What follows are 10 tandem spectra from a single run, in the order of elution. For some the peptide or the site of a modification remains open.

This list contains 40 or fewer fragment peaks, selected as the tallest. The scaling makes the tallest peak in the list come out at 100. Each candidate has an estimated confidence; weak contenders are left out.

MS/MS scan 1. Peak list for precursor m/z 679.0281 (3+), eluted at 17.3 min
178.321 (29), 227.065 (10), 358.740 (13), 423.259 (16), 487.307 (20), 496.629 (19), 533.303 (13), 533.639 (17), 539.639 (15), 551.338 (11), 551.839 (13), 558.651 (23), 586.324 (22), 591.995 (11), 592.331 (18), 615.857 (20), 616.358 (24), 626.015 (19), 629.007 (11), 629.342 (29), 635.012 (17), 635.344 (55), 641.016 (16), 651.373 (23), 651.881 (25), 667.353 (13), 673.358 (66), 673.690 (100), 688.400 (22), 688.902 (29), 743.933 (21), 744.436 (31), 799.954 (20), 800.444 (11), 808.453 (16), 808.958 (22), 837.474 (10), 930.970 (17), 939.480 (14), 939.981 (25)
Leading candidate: no peptide assigned

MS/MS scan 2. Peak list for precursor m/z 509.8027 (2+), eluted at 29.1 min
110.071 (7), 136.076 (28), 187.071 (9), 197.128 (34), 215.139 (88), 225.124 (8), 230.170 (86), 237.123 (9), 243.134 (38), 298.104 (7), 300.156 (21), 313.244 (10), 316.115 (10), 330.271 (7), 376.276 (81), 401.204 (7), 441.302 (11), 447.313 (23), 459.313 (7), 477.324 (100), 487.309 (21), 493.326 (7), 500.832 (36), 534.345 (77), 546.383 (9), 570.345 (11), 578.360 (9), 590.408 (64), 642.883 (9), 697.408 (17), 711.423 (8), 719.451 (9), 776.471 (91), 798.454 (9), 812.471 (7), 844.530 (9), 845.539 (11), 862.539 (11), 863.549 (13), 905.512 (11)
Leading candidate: (ac)-SLADLTK(tmt) (prob. 65%)
Assigned peaks: int(AD) = 187.071, a2 = 215.139, b2-H2O = 225.124, whole tag = 230.170, b2 = 243.134, int(LAD) = 300.156, y1 = 376.276, int(ADLT) = 401.204, y2-H2O = 459.313, y2 = 477.324, y3 = 590.408, y5 = 776.471

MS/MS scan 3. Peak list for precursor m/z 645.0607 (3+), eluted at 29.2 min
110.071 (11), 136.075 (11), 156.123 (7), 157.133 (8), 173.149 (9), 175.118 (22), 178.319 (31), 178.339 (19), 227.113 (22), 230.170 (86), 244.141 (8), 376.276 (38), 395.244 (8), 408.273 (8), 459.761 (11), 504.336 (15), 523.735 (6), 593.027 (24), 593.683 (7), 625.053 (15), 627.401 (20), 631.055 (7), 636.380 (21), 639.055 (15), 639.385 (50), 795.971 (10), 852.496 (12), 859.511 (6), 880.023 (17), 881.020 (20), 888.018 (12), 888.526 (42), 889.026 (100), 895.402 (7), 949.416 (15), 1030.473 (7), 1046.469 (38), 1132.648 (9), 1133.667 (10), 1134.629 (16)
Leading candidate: (tmt)-LK(tmt)VSEEEK(tmt)QR (prob. 55%)
Assigned peaks: y1 = 175.118, whole tag = 230.170, y4^2 = 395.244, y5^2 = 459.761, p-H2O^3 = 639.055, p-NH3^3 = 639.385, y9^2 = 795.971, b9^2 = 880.023

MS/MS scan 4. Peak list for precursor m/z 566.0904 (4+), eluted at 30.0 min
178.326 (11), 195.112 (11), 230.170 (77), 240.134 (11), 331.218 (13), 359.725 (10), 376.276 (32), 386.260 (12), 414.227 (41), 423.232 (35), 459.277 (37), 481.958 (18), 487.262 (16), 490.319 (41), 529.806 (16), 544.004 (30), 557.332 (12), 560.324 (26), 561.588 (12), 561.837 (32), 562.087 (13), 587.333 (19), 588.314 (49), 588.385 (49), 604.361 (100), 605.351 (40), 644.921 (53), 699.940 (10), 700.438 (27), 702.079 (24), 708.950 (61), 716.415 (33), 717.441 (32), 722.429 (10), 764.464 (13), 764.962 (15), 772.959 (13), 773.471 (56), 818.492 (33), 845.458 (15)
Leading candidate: (tmt)-SQISAEARVK(tmt)DIEK(tmt) (prob. 45%)
Assigned peaks: whole tag = 230.170, y1 = 376.276, p-H2O^4 = 561.588, p-NH3^4 = 561.837, p-NH3^4 M+1 = 562.087, y8-H2O^2 = 699.940, y8-NH3^2 = 700.438, y8^2 = 708.950, b5 = 716.415, y9-H2O^2 = 764.464, b10^2 = 764.962, y9^2 = 773.471, b6 = 845.458

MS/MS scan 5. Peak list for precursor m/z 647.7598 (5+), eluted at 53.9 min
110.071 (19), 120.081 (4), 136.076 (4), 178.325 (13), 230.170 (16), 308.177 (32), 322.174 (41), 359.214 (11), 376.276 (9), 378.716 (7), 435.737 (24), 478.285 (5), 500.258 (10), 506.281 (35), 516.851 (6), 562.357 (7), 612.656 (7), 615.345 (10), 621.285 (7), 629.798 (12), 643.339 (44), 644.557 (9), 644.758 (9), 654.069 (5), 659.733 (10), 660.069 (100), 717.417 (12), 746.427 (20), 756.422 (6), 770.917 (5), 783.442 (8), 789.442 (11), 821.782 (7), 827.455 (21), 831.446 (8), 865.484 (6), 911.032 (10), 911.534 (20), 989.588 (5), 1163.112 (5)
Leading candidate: not identified

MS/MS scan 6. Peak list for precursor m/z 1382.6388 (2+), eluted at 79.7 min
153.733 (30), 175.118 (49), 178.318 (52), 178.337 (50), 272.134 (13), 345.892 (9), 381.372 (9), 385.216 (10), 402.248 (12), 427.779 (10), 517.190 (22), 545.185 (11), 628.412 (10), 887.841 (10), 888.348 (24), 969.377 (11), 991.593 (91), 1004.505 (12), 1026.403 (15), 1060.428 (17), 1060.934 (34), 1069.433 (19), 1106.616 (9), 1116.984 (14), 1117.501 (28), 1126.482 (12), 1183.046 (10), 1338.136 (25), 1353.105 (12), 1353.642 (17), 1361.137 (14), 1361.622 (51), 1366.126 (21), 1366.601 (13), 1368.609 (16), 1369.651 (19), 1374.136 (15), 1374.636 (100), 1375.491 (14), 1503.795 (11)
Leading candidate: no confident match

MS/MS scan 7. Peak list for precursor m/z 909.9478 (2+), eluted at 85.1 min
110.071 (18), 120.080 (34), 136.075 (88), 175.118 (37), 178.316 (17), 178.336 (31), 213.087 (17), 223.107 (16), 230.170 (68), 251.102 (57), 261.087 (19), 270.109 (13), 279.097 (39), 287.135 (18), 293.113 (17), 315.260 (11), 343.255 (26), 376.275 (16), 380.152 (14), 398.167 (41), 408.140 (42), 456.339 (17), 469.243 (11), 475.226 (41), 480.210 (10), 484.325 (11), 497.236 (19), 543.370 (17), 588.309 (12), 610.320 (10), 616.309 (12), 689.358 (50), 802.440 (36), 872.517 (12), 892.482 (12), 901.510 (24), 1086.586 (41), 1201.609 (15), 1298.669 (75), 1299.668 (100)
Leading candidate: no reliable match

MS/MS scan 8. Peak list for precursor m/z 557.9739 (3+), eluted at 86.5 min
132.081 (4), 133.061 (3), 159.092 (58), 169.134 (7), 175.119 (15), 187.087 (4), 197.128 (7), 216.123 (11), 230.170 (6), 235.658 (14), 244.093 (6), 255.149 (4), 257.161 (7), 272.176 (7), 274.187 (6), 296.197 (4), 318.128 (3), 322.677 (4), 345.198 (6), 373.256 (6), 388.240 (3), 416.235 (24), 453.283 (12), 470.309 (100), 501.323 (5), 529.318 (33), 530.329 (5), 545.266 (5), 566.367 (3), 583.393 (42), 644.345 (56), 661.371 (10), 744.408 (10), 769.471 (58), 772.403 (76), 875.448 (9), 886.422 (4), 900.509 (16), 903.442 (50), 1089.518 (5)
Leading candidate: no reliable match

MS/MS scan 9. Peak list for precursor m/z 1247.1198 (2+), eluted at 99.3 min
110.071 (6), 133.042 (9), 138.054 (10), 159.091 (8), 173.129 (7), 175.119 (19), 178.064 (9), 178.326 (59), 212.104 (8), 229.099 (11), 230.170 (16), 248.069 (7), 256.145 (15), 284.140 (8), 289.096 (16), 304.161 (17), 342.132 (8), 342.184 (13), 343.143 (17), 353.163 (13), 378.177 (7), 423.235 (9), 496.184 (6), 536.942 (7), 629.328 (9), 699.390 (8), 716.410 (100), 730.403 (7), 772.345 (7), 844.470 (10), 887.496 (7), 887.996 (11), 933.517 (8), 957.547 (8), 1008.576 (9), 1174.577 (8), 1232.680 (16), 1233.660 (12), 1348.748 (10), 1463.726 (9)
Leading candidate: no peptide assigned

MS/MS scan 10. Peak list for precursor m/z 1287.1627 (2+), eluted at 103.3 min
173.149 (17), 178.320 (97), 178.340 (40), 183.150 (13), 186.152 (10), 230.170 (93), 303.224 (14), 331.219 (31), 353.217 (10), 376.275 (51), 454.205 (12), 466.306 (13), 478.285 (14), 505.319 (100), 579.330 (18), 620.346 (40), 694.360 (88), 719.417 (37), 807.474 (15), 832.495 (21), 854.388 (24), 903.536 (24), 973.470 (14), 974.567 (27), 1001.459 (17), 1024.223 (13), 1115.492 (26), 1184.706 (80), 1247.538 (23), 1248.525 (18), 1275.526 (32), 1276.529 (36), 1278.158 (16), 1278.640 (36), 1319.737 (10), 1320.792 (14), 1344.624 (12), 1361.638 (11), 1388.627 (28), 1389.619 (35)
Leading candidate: unidentified

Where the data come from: Material from Homo sapiens was analysed. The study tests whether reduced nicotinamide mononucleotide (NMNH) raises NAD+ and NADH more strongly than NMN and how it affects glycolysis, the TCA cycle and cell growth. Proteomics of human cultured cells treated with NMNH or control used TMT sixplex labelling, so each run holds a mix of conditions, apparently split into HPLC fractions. The proteins underwent trypsin digestion. Acquisition: HCD on Orbitrap Fusion Lumos.